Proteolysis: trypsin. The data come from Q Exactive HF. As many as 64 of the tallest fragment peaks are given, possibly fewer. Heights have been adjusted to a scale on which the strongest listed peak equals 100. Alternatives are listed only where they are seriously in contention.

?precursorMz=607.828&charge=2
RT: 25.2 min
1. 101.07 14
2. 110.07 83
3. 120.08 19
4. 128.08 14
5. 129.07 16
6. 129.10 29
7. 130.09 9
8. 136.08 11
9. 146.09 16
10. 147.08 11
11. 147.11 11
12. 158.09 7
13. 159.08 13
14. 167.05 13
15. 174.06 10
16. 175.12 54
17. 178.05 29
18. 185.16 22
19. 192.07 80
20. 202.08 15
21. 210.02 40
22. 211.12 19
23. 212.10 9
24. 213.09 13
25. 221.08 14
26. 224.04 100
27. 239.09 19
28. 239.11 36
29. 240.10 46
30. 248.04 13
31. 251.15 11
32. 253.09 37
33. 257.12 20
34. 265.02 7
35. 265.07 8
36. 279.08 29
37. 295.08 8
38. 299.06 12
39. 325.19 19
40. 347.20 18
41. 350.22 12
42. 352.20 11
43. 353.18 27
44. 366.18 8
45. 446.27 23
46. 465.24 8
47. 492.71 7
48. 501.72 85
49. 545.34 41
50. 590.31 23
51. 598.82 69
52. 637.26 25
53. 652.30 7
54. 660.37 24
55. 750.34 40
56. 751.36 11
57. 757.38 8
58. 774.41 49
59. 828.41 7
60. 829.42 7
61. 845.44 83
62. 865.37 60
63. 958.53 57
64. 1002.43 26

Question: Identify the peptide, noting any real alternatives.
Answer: QQIANDVVTAR - 99%

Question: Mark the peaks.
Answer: y1 175.12 | y3 347.20 | y4 446.27 | y5 545.34 | y6 660.37 | y7 774.41 | y8 845.44 | y9 958.53 | b2 257.12 | y1-NH3 158.09 | y7-NH3 757.38 | y8-NH3 828.41 | b2-H2O 239.11 | b2-NH3 240.10 | b3-H2O 352.20 | b3-NH3 353.18 | b6-H2O 652.30 | a1 101.07 | precursor-H2O++ 598.82
Looks chimeric with: VIHDISEMDR, 2+, precursor 607.80. Ions: b3 350.22 | b4 465.24 | y5 637.26 | y6 750.34 | y7 865.37 | y8 1002.43